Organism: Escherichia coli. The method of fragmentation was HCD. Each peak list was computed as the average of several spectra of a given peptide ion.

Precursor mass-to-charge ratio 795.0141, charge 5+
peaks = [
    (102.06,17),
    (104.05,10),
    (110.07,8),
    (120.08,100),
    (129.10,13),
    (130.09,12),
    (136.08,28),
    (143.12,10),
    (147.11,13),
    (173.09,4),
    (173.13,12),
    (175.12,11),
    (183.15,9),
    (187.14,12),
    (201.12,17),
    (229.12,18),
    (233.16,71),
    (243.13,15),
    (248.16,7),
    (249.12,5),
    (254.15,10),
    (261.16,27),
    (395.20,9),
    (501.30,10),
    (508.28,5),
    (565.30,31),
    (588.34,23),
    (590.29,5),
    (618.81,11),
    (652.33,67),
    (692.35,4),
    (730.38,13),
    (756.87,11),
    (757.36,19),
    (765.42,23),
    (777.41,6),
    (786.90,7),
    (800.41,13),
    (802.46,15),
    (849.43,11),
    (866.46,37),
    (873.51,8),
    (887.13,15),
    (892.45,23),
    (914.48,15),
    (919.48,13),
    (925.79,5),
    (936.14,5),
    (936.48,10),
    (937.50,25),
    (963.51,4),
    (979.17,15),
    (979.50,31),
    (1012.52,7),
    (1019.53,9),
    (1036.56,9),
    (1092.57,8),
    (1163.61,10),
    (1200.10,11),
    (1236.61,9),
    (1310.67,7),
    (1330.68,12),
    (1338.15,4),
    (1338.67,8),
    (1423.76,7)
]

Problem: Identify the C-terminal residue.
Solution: K, lysine.

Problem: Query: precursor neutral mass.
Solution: Neutral mass: 3970.034 Da; formula: (m/z − 1.00728) × 5.

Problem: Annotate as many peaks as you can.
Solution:
147.11	y1
248.16	y2
395.20	y3
508.28	y4
565.30	y5
652.33	y6
765.42	y7
866.46	y8
937.50	y9
1036.56	y10
1019.53	y19^2
261.16	b2
757.36	b7
1310.67	b12
1423.76	b13
1092.57	b19^2
1163.61	b21^2
887.13	b24^3
936.14	b25^3
979.17	b26^3
129.10	y1-H2O
130.09	y1-NH3
501.30	y5-CH4SO
588.34	y6-CH4SO
802.46	y8-CH4SO
849.43	y8-NH3
873.51	y9-CH4SO
919.48	y9-H2O
590.29	b11-H2O^2
233.16	a2
173.09	int. AT
173.13	int. IS-CO
201.12	int. IS
229.12	int. EV
243.13	int. IE
102.06	E immonium
104.05	M immonium
110.07	H immonium
120.08	F immonium
136.08	Y immonium
936.48	b25^3 iso1
979.50	b26^3 iso1

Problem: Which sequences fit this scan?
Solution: LFSTGNHPIETLLPLYHLHAAGFEFEVATISGLM[Oxidation]TK
Probability: 99%
Also possible: none

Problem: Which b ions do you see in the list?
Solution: b2, b7, b12, b13, b19, b21, b24, b25 and b26.